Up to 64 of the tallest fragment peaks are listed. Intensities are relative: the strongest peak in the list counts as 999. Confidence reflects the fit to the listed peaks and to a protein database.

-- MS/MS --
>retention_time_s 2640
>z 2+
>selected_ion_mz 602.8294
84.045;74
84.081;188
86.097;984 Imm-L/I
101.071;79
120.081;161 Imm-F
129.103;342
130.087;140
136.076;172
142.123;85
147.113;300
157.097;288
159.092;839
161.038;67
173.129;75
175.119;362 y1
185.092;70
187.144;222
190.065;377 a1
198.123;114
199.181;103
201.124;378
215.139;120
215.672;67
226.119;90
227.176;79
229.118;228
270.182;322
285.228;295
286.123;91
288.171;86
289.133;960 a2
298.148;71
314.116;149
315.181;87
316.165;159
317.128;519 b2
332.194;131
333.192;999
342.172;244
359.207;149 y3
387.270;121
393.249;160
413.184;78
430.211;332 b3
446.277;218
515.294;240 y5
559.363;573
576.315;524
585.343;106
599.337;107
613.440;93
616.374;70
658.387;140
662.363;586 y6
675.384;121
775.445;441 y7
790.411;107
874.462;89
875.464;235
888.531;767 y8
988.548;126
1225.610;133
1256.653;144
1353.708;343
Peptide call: [Carbamidomethyl]-C[Carbamidomethyl]VLIFGVPSR
Match confidence: 40%
Measured neutral mass: 1203.644 Da

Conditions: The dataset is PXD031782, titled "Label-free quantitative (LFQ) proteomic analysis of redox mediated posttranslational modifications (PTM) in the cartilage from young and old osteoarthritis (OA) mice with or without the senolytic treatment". The sample analysed here came from Mus musculus. Recorded for this sample: strain: C57BL/6; material: knee joint cartilage; health: osteoarthritis (anterior cruciate ligament transection). The digestion used trypsin. These spectra were measured on Q Exactive HF.